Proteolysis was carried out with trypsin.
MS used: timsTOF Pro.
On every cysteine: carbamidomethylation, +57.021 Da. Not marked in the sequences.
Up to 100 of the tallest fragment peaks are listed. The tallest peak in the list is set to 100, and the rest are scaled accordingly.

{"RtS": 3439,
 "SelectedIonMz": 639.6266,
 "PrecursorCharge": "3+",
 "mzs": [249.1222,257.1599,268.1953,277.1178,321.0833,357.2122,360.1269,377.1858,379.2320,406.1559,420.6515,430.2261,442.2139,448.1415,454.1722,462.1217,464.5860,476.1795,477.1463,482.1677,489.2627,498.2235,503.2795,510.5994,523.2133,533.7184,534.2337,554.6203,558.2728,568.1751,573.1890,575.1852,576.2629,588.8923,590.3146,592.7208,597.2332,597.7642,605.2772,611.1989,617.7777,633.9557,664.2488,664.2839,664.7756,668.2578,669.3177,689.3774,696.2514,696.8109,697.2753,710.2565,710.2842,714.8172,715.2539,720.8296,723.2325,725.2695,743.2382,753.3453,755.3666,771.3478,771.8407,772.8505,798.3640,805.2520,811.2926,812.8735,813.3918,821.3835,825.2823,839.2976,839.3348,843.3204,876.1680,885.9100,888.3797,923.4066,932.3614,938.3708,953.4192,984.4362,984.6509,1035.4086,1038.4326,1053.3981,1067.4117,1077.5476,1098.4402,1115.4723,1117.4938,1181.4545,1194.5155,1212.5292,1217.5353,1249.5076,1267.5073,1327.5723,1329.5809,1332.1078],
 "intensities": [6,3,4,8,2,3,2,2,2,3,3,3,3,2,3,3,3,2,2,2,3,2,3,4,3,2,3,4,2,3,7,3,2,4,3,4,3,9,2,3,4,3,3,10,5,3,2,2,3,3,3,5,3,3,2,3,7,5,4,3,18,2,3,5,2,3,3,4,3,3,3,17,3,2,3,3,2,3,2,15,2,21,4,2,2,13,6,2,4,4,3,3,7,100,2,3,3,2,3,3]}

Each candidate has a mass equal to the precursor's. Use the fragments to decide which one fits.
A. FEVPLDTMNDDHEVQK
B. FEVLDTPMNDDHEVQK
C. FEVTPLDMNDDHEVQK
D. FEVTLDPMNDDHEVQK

Selected: D, FEVTLDPMNDDHEVQK. The matched b and y ions number 6 for A, 9 for B, 7 for C and 11 for D.

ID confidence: confident
Assigned peaks:
- 503.2795: y4
- 755.3666: y6
- 984.4362: y8
- 1115.4723: y9
- 1212.5292: y10
- 1327.5723: y11
- 664.2839: y11^2+
- 720.8296: y12^2+
- 771.3478: y13^2+
- 277.1178: b2
- 590.3146: b5
- 257.1599: y2-18
- 357.2122: y3-17
- 1098.4402: y9-17
- 1194.5155: y10-18
- 597.7642: y10-18^2+
- 249.1222: a2
- 633.9557: prec-17^3+
- 710.2565: PMNDDH internal